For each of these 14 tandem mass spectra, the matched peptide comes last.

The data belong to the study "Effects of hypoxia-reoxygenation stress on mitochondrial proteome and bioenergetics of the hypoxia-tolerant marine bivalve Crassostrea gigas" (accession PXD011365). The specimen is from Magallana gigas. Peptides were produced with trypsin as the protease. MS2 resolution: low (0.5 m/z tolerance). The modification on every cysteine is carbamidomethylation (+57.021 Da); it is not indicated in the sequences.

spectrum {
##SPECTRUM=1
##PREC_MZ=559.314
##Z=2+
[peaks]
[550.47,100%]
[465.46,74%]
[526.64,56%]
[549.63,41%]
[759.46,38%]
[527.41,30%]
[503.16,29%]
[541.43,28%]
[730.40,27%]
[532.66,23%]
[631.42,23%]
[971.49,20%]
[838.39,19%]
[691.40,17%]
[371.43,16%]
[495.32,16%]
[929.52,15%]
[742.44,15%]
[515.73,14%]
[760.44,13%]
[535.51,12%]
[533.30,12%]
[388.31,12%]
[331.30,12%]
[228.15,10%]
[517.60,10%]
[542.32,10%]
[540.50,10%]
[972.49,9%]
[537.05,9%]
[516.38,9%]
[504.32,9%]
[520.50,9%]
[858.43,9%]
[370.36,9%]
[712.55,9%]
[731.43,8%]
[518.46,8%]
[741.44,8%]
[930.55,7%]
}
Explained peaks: y3 +QLK 388.31; y4 +D 503.16; y5 +K 631.42; y6 +Q 759.46; y8 +GI 929.52; y8^2+ 465.46; y9^2+ +T 515.73; b7 730.40; b8 +Q 858.43; b9 +L 971.49; y3-H2O 370.36; y6-H2O 741.44; y6-NH3 742.44; b3-H2O 228.15; a4 331.30; precursor-H2O^2+ 550.47; y4 M+1 504.32; b7 M+1 731.43; y6 M+1 760.44; y8 M+1 930.55; b9 M+1 972.49
Assignment: STGIQKDQLK (0.99)
Mods: none
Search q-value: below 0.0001
Precursor neutral mass: 1116.613 Da

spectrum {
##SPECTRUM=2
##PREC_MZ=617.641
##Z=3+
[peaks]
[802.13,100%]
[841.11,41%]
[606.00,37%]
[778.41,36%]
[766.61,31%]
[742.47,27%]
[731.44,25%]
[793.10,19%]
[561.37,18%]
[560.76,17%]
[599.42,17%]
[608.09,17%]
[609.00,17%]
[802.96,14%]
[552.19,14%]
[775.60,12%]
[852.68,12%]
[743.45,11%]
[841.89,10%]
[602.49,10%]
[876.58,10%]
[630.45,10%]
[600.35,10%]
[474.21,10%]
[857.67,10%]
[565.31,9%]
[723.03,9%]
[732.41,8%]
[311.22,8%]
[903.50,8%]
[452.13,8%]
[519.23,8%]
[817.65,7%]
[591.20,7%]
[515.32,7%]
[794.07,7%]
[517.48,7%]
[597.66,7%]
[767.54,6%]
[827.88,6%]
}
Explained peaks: y5 515.32; y6 +D 630.45; y7 +T 731.44; y13^2+ 723.03; y14^2+ +S 766.61; y15^2+ +A 802.13; y16^2+ +T 852.68; b10^2+ 560.76; b15^2+ 817.65; y15-H2O^2+ 793.10; b11-H2O^2+ 602.49; y7 M+1 732.41
Assignment: FTASDNKENLTDTPVAK (0.99)
Mods: none
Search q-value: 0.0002
Protein match: Phosphatase and actin regulator 1 (CGI_10024847, K1QQU6)
Organism: Magallana gigas
Precursor neutral mass: 1849.901 Da

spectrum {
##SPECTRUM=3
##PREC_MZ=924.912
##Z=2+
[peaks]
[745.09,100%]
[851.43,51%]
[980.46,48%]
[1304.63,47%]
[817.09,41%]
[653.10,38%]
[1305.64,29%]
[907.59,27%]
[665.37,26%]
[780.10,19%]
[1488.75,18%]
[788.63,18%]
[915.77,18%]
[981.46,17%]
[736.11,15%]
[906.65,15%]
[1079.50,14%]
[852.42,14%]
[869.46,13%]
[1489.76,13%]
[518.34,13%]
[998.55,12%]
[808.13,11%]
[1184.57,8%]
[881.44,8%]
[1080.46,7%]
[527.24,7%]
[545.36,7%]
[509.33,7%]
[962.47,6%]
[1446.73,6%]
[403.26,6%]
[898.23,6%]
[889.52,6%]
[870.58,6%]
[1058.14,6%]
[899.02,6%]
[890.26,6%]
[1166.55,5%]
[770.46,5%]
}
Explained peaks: y3 +NNR 403.26; y4 +D 518.34; y5 +F 665.37; y6 +W 851.43; y7 +E 980.46; y8 +V 1079.50; y10 +PQ 1304.63; y10^2+ 653.10; y12 +PS 1488.75; y12^2+ 745.09; y13^2+ +S 788.63; y14^2+ +G 817.09; y15^2+ +E 881.44; b6 545.36; b8 +PQ 770.46; b9 +V 869.46; b10 +E 998.55; b11 +W 1184.57; b13 +FD 1446.73; y7-H2O 962.47; y12-H2O^2+ 736.11; y14-H2O^2+ 808.13; b6-H2O 527.24; b11-H2O 1166.55; precursor-H2O^2+ 915.77; b9 M+1 870.58; y8 M+1 1080.46; y10 M+1 1305.64; y12 M+1 1489.76
Assignment: SEGSPSPQVEWFDNNR (0.99)
Mods: none
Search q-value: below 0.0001
Precursor neutral mass: 1847.809 Da

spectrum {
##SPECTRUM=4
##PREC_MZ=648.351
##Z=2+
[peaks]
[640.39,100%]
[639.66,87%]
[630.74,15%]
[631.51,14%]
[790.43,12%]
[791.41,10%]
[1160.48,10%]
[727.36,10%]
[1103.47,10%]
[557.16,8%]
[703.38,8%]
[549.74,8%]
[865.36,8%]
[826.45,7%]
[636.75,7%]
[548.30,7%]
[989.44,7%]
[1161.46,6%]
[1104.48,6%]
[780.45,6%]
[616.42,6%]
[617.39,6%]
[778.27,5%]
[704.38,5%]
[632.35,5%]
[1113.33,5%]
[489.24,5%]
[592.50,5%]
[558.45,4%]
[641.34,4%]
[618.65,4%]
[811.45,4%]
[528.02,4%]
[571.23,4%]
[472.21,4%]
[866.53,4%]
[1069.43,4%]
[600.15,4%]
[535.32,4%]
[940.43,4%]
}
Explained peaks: y4 472.21; y6 +GS 616.42; y7 +S 703.38; y8 +S 790.43; b4-NH3 489.24; b11-H2O 1103.47; precursor-H2O^2+ 639.66
Assignment: QTYLSSGSLLAR (0.90)
Mods: none
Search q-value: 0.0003
Precursor neutral mass: 1294.687 Da

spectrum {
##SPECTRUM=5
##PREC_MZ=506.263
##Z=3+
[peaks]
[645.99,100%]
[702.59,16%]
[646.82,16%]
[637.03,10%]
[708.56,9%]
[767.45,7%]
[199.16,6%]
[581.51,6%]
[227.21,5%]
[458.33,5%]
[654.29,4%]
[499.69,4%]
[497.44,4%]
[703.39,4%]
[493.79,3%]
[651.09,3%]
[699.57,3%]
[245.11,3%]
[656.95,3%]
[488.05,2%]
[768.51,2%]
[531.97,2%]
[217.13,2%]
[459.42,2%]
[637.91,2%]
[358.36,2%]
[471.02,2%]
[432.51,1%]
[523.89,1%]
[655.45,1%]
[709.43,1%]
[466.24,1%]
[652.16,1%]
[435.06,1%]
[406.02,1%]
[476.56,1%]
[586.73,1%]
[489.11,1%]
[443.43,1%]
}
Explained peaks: y10^2+ 581.51; y11^2+ +E 645.99; y12^2+ +L 702.59; b2 +LL 227.21; y11-H2O^2+ 637.03; a2 199.16
Assignment: LLEDDVIEKEGEK (0.90)
Mods: none
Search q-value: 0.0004
Precursor neutral mass: 1515.767 Da

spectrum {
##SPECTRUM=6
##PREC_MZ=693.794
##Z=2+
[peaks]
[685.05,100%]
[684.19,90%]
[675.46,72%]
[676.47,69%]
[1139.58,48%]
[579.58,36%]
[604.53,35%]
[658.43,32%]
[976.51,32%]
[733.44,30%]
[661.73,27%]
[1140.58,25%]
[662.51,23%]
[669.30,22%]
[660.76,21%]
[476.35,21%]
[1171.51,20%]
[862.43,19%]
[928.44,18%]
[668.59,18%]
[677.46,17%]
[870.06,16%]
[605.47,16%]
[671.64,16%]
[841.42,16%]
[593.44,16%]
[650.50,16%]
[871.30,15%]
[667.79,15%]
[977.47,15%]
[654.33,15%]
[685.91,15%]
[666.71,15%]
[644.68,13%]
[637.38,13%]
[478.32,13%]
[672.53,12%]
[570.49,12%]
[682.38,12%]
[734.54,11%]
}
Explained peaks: y4 476.35; y5 +Q 604.53; y6 +E 733.44; y7 +E 862.43; y8 +N 976.51; y9 +Y 1139.58; y9^2+ 570.49; y10^2+ +C 650.50; b5 654.33; precursor-H2O^2+ 685.05; y5 M+1 605.47; y6 M+1 734.54; y8 M+1 977.47; y9 M+1 1140.58
Assignment: SCYNEEQSLEK (0.99)
Mods: only the fixed ones
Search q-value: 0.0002
Precursor neutral mass: 1385.573 Da

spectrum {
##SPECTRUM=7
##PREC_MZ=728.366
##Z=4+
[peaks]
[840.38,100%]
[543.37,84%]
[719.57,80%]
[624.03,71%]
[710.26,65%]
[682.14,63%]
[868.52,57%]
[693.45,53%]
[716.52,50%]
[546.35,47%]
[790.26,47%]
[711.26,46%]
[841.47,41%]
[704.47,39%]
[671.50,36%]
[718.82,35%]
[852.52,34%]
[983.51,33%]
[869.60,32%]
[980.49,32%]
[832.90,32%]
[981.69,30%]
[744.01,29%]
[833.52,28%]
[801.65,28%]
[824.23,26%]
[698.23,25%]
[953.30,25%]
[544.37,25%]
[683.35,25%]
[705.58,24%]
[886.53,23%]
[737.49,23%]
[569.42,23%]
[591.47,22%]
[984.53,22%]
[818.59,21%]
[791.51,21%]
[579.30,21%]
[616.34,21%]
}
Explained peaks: y5 543.37; y6 +Q 671.50; y7 +F 818.59; y13^2+ 737.49; y14^2+ +Q 801.65; b8 868.52; b9 +D 983.51; b13^2+ 719.57; b15^2+ +QV 832.90; y5 M+1 544.37; b8 M+1 869.60; b9 M+1 984.53
Assignment: INDPIESVDPTQQQVPAEMFQPLTGR (0.90)
Mods: none
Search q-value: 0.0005
Precursor neutral mass: 2909.435 Da

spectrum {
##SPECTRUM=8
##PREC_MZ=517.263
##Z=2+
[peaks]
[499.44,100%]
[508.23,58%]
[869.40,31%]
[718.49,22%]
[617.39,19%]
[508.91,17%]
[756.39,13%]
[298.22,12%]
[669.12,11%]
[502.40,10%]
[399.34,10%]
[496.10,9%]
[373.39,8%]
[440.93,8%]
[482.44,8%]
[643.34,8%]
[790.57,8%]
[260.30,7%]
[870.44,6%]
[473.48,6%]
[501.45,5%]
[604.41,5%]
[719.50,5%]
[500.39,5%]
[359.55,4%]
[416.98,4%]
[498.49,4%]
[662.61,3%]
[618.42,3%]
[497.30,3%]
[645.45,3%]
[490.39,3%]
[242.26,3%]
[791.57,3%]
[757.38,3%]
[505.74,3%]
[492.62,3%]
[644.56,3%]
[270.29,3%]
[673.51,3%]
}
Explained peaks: y2 +LK 260.30; y3 +L 373.39; y4 +E 502.40; y5 +D 617.39; y6 +T 718.49; y2-H2O 242.26; b2-H2O 298.22; b3-H2O 399.34; b5-H2O 643.34; b6-H2O 756.39; b7-H2O 869.40; precursor-H2O^2+ 508.23; y5 M+1 618.42; y6 M+1 719.50; b6-H2O M+1 757.38; b7-H2O M+1 870.44
Assignment: EWTDELLK (0.99)
Mods: none
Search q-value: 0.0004
Protein match: Phosphoinositide phospholipase C (CGI_10010711, K1PR23)
Organism: Magallana gigas
Precursor neutral mass: 1032.511 Da

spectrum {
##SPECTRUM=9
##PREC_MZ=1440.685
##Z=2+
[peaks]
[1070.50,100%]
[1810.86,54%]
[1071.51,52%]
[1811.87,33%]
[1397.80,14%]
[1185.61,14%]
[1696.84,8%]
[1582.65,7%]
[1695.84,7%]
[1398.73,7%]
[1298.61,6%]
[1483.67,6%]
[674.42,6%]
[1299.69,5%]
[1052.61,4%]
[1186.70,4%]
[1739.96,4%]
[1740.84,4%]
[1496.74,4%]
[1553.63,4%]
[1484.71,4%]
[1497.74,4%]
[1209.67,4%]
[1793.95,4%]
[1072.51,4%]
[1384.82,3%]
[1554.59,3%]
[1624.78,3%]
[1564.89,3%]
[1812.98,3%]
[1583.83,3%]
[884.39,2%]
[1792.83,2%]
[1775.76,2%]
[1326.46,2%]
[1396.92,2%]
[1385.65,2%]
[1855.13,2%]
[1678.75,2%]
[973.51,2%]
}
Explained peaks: y6 674.42; y9 +PSD 973.51; y10 +P 1070.50; y11 +D 1185.61; y12 +L 1298.61; y13 +V 1397.80; y14 +V 1496.74; y16 +GW 1739.96; b13 1483.67; b14 +V 1582.65; b15 +L 1695.84; b16 +D 1810.86; y10-H2O 1052.61; b15-NH3 1678.75; b16-H2O 1792.83; b16-NH3 1793.95; y10 M+1 1071.51; y11 M+1 1186.70; y12 M+1 1299.69; y13 M+1 1398.73; b13 M+1 1484.71; y14 M+1 1497.74; b14 M+1 1583.83; b15 M+1 1696.84; y16 M+1 1740.84; b16 M+1 1811.87
Assignment: GEAPLWNEEDGWVVLDPPSDTAVVER (0.90)
Mods: none
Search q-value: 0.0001
Precursor neutral mass: 2879.355 Da

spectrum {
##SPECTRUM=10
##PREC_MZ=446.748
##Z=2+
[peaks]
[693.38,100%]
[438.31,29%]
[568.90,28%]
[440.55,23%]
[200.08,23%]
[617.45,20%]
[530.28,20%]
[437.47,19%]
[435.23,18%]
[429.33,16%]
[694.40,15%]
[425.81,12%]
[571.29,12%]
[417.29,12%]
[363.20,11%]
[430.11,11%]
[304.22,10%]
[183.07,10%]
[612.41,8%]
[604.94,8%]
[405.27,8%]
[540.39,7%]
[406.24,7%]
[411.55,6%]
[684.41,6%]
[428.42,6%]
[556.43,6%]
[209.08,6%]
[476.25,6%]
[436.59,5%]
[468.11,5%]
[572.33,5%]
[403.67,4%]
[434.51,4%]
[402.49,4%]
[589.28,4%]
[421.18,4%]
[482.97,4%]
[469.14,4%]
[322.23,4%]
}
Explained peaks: y2 +ER 304.22; y3 +L 417.29; y4 +L 530.28; y5 +Y 693.38; b2 +AQ 200.08; b3 +Y 363.20; b4 +L 476.25; b5 +L 589.28; b2-NH3 183.07; b5-H2O 571.29; y5 M+1 694.40
Assignment: AQYLLER (0.99)
Mods: none
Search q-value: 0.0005
Precursor neutral mass: 891.481 Da

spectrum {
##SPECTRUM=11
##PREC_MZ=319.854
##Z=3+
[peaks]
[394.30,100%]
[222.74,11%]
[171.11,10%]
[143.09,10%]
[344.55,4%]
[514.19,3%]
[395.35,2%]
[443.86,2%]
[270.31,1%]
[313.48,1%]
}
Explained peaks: y3^2+ +LRR 222.74; y5^2+ +ED 344.55; y6^2+ +V 394.30; b2 +AV 171.11; b5 +VED 514.19; a2 143.09
Assignment: AVVEDLRR (0.90)
Mods: none
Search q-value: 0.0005
Precursor neutral mass: 956.540 Da

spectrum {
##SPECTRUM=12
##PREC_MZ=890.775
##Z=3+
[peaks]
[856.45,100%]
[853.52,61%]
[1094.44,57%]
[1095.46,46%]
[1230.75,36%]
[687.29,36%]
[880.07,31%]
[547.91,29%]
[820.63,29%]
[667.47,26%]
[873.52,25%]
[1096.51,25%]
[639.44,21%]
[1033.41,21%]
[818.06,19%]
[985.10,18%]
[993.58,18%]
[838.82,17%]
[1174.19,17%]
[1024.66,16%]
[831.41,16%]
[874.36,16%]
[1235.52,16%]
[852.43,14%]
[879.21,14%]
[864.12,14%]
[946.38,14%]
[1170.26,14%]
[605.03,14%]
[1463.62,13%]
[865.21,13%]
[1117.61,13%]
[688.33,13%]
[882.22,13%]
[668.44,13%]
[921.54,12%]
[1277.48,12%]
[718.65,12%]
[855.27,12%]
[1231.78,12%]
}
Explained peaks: y10 1094.44; y10^2+ 547.91; y13^2+ +VEI 718.65; y21^2+ 1174.19; y22^2+ +L 1230.75; y23^3+ +P 853.52; b11 1235.52; b13 +VE 1463.62; b21^2+ 1170.26; y10 M+1 1095.46
Assignment: LPLNGELYGYDVEIPDGHQIDANK (0.90)
Mods: none
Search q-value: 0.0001
Protein match: Uncharacterized protein (CGI_10011429, K1R8F6)
Organism: Magallana gigas
Precursor neutral mass: 2669.303 Da

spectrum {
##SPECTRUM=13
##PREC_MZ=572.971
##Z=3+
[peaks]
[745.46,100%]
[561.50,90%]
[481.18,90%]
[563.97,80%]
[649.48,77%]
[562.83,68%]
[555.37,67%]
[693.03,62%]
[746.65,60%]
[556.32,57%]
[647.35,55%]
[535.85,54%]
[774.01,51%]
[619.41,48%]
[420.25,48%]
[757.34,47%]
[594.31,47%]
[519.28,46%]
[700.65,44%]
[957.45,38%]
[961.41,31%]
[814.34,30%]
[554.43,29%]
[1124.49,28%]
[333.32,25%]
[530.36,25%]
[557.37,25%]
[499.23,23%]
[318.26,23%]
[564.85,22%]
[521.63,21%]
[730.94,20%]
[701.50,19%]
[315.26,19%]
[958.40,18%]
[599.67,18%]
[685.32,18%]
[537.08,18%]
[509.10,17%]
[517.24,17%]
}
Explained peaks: y3 +GTR 333.32; y4 +S 420.25; y5 +V 519.28; y6 +Q 647.35; y9^2+ +QEI 509.10; y13^2+ 745.46; y14^2+ +G 774.01; b9 957.45; b10^2+ +I 535.85; b11^2+ +Q 599.67; b12^2+ +V 649.48; b13^2+ +S 693.03; y3-H2O or y6-H2O^2+ 315.26; b9 M+1 958.40
Assignment: LGGMDLLQEIQVSGTR (0.99)
Mods: none
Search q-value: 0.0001
Precursor neutral mass: 1715.891 Da

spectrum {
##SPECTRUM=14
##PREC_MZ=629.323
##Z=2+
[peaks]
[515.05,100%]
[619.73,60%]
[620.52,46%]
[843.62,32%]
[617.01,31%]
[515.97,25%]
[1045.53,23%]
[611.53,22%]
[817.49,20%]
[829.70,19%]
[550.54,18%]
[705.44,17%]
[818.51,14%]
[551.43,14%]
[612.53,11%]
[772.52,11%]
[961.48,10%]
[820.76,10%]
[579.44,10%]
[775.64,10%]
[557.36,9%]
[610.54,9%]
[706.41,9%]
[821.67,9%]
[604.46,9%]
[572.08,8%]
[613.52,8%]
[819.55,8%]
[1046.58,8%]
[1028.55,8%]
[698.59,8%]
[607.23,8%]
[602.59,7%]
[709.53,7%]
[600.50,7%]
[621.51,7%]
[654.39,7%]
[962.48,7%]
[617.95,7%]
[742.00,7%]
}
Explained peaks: y5 654.39; y6 +Y 817.49; y8 +DI 1045.53; b5 604.46; b6 +T 705.44; y8-NH3 1028.55; b6 M+1 706.41; y8 M+1 1046.58
Assignment: LVDIYTNYEK (0.99)
Mods: none
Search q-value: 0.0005
Precursor neutral mass: 1256.631 Da